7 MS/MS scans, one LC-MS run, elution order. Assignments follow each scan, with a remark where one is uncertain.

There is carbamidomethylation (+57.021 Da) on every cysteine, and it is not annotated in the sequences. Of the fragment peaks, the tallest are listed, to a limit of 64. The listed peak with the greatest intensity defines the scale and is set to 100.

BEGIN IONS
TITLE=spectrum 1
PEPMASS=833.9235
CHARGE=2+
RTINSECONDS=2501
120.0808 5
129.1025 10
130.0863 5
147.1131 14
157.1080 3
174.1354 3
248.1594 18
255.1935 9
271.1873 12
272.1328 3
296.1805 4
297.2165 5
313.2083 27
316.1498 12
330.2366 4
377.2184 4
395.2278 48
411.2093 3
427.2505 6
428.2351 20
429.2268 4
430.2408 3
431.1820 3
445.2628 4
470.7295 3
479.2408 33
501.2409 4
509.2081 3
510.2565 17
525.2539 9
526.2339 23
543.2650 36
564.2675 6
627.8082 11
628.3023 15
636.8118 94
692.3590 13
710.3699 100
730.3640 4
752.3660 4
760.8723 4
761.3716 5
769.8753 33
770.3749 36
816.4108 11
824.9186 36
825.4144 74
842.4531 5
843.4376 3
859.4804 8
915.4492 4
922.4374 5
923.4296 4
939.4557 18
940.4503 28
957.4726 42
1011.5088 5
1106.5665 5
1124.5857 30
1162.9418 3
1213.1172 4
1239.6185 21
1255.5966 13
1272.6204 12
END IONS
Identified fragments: y1 147.1131, y2 248.1594, y3 395.2278, y4 510.2565, y6 710.3699, y7 825.4144, y9 1011.5088, y10 1124.5857, y11 1239.6185, b2 313.2083, b3 428.2351, b4 543.2650, b7 842.4531, b8 957.4726, b8(2+) 479.2408, b11 1272.6204, b11(2+) 636.8118, b13(2+) 760.8723, y1-18 129.1025, y1-17 130.0863, y3-18 377.2184, y6-18 692.3590, y10-18 1106.5665, b2-17 296.1805, b3-17 411.2093, b4-18 525.2539, b4-17 526.2339, b8-18 939.4557, b8-17 940.4503, b8-17(2+) 470.7295, b11-17 1255.5966, b11-18(2+) 627.8082, b11-17(2+) 628.3023, b13-17(2+) 752.3660, precursor-18(2+) 824.9186, internal DIS 316.1498, imm F 120.0808, b13(2+) M+1 761.3716
Suggested sequence: RRDDISVDSLDFTK (confidence 99%)

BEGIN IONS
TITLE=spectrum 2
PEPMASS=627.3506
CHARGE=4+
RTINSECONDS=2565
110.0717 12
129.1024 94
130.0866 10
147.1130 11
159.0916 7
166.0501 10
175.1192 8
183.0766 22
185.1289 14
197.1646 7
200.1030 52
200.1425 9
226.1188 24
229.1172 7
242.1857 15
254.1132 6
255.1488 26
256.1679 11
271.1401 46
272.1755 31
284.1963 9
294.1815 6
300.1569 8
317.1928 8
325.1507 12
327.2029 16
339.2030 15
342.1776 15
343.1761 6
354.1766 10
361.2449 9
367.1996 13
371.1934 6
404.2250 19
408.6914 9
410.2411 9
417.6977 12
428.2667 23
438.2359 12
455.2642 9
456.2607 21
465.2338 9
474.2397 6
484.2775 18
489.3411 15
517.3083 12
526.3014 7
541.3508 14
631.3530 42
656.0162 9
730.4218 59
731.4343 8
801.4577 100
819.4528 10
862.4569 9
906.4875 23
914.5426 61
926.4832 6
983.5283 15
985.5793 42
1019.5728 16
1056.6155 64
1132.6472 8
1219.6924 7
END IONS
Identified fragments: y1 147.1130, y3 361.2449, y4 489.3411, y7 819.4528, y8 906.4875, y9 1019.5728, y10 1132.6472, y11 1219.6924, y18(2+) 983.5283, y18(3+) 656.0162, b2 242.1857, b3 428.2667, b4 541.3508, y1-18 129.1024, y1-17 130.0866, y16-17(2+) 862.4569, y17-17(2+) 926.4832, internal LPQ 339.2030, internal PQQ 354.1766, imm H 110.0717, imm W 159.0916
Suggested sequence: IKWLPQQNAAHSLLSTNDKTIK (confidence 99%)

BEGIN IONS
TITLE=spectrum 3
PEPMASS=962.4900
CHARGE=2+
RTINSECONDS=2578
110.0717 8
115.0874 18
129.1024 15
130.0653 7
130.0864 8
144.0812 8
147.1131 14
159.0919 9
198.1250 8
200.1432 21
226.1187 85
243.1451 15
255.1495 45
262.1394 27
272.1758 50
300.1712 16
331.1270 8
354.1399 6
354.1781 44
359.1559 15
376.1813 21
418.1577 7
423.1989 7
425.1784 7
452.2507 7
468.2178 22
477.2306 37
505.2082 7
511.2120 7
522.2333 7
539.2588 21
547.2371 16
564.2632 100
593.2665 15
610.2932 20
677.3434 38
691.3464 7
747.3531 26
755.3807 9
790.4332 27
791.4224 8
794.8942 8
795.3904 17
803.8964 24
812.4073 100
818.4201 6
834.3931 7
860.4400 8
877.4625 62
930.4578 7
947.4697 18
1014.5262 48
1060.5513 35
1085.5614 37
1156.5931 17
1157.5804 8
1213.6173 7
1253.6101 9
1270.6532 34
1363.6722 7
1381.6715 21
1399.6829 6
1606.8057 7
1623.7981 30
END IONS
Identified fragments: y1 147.1131, y2 262.1394, y3 376.1813, y4 477.2306, y5 564.2632, y6 677.3434, y7 790.4332, y8 877.4625, y9 1014.5262, y10 1085.5614, y11 1156.5931, y12 1270.6532, y15 1623.7981, y15(2+) 812.4073, b2 300.1712, y1-18 129.1024, y1-17 130.0864, y3-17 359.1559, y5-17 547.2371, y8-17 860.4400, y12-17 1253.6101, y13-17 1381.6715, y13-17(2+) 691.3464, y15-17(2+) 803.8964, a2 272.1758, internal PQ-28 198.1250, internal PQ 226.1187, internal TND 331.1270, internal PQQ 354.1781, internal STND 418.1577, internal PQQN 468.2178, internal PQQNA 539.2588, internal PQQNAA 610.2932, imm H 110.0717, imm W 159.0919
Suggested sequence: WLPQQNAAHSLLSTNDK selected as M+1 (confidence 90%)

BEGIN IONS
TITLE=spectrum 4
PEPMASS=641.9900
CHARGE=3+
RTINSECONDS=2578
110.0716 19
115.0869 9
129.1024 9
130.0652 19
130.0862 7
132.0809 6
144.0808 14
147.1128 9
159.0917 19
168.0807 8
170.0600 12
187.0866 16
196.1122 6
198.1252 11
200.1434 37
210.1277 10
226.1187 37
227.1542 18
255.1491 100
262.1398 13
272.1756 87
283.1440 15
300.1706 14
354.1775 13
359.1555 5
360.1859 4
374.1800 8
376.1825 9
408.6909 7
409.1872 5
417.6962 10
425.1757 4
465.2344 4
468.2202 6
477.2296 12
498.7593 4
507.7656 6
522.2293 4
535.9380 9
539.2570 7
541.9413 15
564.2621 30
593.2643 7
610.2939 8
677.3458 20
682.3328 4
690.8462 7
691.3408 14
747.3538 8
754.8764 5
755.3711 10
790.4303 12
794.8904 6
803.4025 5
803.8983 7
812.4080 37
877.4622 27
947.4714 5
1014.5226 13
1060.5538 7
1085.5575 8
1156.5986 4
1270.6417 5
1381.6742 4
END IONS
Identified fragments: y1 147.1128, y2 262.1398, y3 376.1825, y4 477.2296, y5 564.2621, y6 677.3458, y7 790.4303, y8 877.4622, y9 1014.5226, y9(2+) 507.7656, y10 1085.5575, y11 1156.5986, y12 1270.6417, y15(2+) 812.4080, y15(3+) 541.9413, b2 300.1706, y1-18 129.1024, y1-17 130.0862, y3-17 359.1555, y9-18(2+) 498.7593, y13-17 1381.6742, y13-18(2+) 690.8462, y13-17(2+) 691.3408, y14-18(2+) 754.8764, y14-17(2+) 755.3711, y15-18(2+) 803.4025, y15-17(2+) 803.8983, a2 272.1756, internal PQ-28 198.1252, internal PQ 226.1187, internal PQQ 354.1775, internal PQQN 468.2202, internal PQQNA 539.2570, internal PQQNAA 610.2939, imm H 110.0716, imm W 159.0917
Suggested sequence: WLPQQNAAHSLLSTNDK selected as M+1 (confidence 65%); alternatively WLPQ[+0.9840]QNAAHSLLSTNDK (confidence 15%); alternatively WLPQQ[+0.9840]NAAHSLLSTNDK (confidence 10%)

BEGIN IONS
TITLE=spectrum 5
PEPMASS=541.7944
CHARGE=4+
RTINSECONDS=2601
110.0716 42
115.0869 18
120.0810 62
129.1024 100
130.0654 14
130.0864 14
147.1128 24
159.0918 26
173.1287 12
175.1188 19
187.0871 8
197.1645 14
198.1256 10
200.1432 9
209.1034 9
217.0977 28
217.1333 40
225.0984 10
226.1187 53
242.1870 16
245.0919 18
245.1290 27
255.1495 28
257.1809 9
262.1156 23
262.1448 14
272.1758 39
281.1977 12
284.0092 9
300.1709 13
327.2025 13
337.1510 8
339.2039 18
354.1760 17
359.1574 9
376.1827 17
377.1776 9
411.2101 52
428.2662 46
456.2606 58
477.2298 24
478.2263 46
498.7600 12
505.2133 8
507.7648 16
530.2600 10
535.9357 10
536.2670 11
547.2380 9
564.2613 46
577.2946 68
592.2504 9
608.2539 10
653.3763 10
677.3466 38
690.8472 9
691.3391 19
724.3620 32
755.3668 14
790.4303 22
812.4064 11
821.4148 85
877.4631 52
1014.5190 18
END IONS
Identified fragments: y1 147.1128, y3 376.1827, y4 477.2298, y5 564.2613, y6 677.3466, y7 790.4303, y8 877.4631, y9 1014.5190, y9(2+) 507.7648, y15(2+) 812.4064, b2 242.1870, b3 428.2662, y1-18 129.1024, y1-17 130.0864, y3-17 359.1574, y5-17 547.2380, y9-18(2+) 498.7600, y13-18(2+) 690.8472, y13-17(2+) 691.3391, y14-17(2+) 755.3668, internal LPQ 339.2039, internal PQQ 354.1760, imm H 110.0716, imm W 159.0918
Suggested sequence: IKWLPQQNAAHSLLSTNDK (confidence 99%)

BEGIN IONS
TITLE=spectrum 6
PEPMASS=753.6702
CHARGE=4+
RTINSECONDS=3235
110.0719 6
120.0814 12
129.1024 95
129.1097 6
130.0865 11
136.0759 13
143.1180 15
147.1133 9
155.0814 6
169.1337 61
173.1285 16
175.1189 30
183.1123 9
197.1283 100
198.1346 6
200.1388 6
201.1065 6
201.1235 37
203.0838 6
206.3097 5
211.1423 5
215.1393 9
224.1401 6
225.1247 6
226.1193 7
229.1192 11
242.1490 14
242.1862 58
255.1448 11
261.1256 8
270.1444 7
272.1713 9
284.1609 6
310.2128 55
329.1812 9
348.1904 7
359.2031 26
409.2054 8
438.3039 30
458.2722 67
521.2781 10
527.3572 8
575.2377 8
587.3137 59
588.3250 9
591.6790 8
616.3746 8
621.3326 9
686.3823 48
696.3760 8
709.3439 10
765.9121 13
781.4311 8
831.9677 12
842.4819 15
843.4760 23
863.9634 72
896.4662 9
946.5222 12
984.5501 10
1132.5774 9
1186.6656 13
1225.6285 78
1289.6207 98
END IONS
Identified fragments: y1 175.1189, y2 272.1713, y3 359.2031, y4 458.2722, y5 587.3137, y6 686.3823, y11 1289.6207, y15(2+) 863.9634, b2 242.1862, b11 1186.6656, b26(3+) 946.5222, y2-17 255.1448, y11-64 1225.6285, y15-64(2+) 831.9677, internal VSP 284.1609, internal PVL 310.2128, internal SLQ 329.1812, internal PVLK 438.3039
Suggested sequence: LKDLSTVTSLQVPVLKPMDLM[+15.9949]VEVSPR (confidence 60%); alternatively LKDLSTVTSLQVPVLKPM[+15.9949]DLMVEVSPR (confidence 30%)
The site of the modification is ambiguous.

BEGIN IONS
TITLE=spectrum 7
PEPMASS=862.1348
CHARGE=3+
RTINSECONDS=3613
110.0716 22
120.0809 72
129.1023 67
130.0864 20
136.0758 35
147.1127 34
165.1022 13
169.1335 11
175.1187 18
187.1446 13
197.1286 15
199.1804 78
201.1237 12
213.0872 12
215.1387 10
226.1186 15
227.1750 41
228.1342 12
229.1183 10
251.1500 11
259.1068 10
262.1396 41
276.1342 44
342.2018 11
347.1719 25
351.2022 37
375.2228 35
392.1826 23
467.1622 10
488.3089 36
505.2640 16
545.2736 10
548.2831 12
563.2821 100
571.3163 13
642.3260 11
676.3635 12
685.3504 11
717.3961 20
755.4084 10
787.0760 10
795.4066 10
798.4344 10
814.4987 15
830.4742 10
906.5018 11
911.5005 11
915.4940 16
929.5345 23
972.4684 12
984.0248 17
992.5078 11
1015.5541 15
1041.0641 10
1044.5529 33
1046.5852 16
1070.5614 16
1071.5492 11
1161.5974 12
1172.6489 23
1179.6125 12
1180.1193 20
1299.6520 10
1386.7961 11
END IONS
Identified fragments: y1 147.1127, y2 262.1396, y3 375.2228, y4 488.3089, y7 814.4987, y8 929.5345, y9 1044.5529, y10 1172.6489, y12 1386.7961, y16(2+) 915.4940, y17(2+) 984.0248, y20(2+) 1179.6125, b2 227.1750, b4 505.2640, b6 755.4084, b9 1070.5614, b11 1299.6520, b17(2+) 992.5078, y1-18 129.1023, y1-17 130.0864, y16-18(2+) 906.5018, a2 199.1804, internal TL-28 187.1446, internal TL-18 197.1286, internal DL-28 201.1237, internal TL 215.1387, internal VQ 228.1342, internal DL 229.1183, internal LH 251.1500, internal LLD 342.2018, internal LYD 392.1826, imm H 110.0716, imm Y 136.0758, y20(2+) M+1 1180.1193
Suggested sequence: ILYDLHSEVQTLKDDVNILLDK (confidence 99%)

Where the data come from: The material is from Homo sapiens. The protein sample was treated with trypsin for digestion. Note that fragmentation was by HCD.